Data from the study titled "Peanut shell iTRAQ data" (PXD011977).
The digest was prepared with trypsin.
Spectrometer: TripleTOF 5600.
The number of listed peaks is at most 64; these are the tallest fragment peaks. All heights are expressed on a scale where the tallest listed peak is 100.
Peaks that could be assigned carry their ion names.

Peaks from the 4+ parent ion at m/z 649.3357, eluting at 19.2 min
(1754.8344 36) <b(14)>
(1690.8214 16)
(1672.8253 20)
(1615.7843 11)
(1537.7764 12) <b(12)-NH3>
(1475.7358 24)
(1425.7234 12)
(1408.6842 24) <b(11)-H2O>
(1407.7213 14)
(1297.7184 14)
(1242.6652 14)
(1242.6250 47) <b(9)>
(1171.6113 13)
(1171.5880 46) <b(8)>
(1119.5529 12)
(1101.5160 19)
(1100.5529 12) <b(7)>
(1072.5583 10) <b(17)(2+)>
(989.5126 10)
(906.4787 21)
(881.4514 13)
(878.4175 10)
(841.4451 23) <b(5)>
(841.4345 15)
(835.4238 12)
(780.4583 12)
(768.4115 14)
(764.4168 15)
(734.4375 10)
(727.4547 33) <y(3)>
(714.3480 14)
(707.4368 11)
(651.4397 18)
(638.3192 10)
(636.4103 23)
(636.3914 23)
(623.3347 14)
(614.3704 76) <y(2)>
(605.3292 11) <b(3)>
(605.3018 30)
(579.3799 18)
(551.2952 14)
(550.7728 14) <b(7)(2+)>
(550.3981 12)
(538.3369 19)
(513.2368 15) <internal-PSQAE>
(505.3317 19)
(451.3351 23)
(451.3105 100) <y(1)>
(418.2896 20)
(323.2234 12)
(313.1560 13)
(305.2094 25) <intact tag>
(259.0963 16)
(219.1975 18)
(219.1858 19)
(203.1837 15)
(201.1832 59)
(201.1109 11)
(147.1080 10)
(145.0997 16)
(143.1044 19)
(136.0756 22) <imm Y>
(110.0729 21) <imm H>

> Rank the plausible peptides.
(+304.21)-GQDVHMQAAPSQAELLYK(+304.21) - near certain

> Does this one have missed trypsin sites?
Zero missed sites.

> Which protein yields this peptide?
Pre-mRNA-splicing factor SLU7 (Ahy_B05g074356, A0A444YYN1), residues 308 to 325; number of other genes with the same peptide: 1.

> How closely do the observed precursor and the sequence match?
Error in ppm: -24.9 (calculated m/z 649.3519).